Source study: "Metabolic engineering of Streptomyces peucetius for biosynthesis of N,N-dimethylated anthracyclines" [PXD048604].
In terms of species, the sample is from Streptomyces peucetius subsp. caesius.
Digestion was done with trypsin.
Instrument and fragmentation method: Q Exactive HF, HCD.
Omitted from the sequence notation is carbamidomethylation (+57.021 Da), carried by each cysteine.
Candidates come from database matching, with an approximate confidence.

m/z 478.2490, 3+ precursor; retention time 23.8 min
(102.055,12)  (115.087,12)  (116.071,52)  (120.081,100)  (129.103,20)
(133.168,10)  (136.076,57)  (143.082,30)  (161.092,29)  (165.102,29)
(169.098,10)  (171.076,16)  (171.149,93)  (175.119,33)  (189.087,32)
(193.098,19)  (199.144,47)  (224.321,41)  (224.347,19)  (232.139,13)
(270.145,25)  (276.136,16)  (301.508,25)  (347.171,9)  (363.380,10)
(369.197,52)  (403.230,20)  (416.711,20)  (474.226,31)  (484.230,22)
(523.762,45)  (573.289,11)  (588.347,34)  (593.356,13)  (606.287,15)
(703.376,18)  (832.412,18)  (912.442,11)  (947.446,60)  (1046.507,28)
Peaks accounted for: 175.119 y1, 403.230 y3, 588.347 y5, 703.376 y6, 832.412 y7, 416.711 y7++, 947.446 y8, 474.226 y8++, 1046.507 y9, 523.762 y9++, 573.289 y10++, 189.087 b2, 171.076 b2-H2O, 270.145 b3-H2O, 161.092 a2, 102.055 immonium E
Peptide: STVVVDEDGKVER
Posterior probability: 99%
Theoretical neutral mass: 1431.7205 Da
Precursor error: +3.2 ppm
Explained intensity: 37%
Bonds covered: 9 of 12
From protein: thioredoxin-dependent peroxiredoxin (bcp, A0ABY6I8L9)
Location: 123-135